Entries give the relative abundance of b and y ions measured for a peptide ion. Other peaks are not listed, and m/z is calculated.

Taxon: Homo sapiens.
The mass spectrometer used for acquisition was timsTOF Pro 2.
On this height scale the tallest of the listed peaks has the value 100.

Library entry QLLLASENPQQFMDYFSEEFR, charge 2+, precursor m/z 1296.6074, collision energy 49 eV
- 322.187 | 26 y2
- 355.234 | 33 b3
- 451.230 | 59 y3
- 539.355 | 72 b5
- 667.305 | 54 y5
- 869.473 | 100 b8

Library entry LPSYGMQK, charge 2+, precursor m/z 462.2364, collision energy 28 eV
- 211.144 | 18 b2
- 275.171 | 8 y2
- 406.212 | 14 y3
- 461.239 | 32 b4
- 463.233 | 54 y4
- 626.297 | 40 y5
- 649.301 | 7 b6
- 713.329 | 100 y6
- 810.381 | 48 y7

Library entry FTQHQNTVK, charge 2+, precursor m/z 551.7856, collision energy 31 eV
- 246.181 | 59 y2
- 377.182 | 50 b3
- 514.241 | 23 b4
- 589.330 | 100 y5
- 726.389 | 48 y6
- 756.342 | 27 b6
- 857.390 | 25 b7

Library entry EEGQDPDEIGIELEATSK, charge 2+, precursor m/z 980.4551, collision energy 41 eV
- 234.145 | 39 y2
- 335.193 | 10 y3
- 406.230 | 61 y4
- 444.173 | 43 b4
- 535.272 | 37 y5
- 559.199 | 100 b5
- 648.356 | 33 y6
- 777.399 | 45 y7
- 890.483 | 9 y8
- 900.322 | 20 b8
- 947.504 | 36 y9
- 1013.406 | 10 b9
- 1183.511 | 21 b11
- 1189.631 | 10 y11

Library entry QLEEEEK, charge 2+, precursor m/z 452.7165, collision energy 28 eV
- 242.150 | 41 b2
- 276.155 | 86 y2
- 405.198 | 21 y3
- 534.241 | 100 y4
- 629.278 | 57 b5
- 663.283 | 64 y5
- 758.320 | 27 b6
- 776.367 | 40 y6

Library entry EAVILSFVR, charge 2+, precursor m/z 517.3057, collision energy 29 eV
- 201.087 | 18 b2
- 274.187 | 16 y2
- 300.155 | 22 b3
- 413.239 | 16 b4
- 421.256 | 9 y3
- 508.288 | 39 y4
- 613.356 | 4 b6
- 621.372 | 97 y5
- 734.456 | 100 y6
- 760.424 | 4 b7
- 833.524 | 14 y7
- 904.561 | 4 y8

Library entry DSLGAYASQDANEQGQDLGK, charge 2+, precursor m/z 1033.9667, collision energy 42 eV
- 373.172 | 79 b4
- 444.209 | 62 b5
- 560.304 | 52 y5
- 607.272 | 73 b6
- 617.325 | 21 y6
- 678.309 | 50 b7
- 745.384 | 44 y7
- 765.341 | 46 b8
- 1079.464 | 100 b11

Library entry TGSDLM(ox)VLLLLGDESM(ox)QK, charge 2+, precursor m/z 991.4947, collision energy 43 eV
- 474.219 | 33 b5
- 638.281 | 29 y5
- 720.323 | 100 b7
- 810.330 | 54 y7
- 833.407 | 67 b8
- 923.414 | 47 y8
- 946.491 | 13 b9
- 1059.575 | 14 b10
- 1149.582 | 35 y10

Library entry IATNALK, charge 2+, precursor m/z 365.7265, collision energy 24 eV
- 260.197 | 27 y2
- 331.234 | 20 y3
- 400.219 | 26 b4
- 445.277 | 43 y4
- 471.256 | 55 b5
- 546.325 | 60 y5
- 617.362 | 100 y6

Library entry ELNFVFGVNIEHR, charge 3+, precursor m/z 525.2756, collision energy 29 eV
- 312.178 | 35 y2
- 357.177 | 73 b3
- 384.212 | 75 y6^2+
- 441.220 | 45 y3
- 486.257 | 80 y8^2+
- 504.245 | 35 b4
- 535.791 | 63 y9^2+
- 554.305 | 38 y4
- 668.347 | 37 y5
- 767.416 | 22 y6
- 824.437 | 67 y7
- 1070.574 | 100 y9

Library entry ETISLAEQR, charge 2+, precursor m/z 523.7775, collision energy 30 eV
- 303.178 | 70 y2
- 431.214 | 56 b4
- 432.220 | 39 y3
- 503.257 | 64 y4
- 616.341 | 64 y5
- 703.373 | 100 y6
- 816.457 | 30 y7
- 917.505 | 27 y8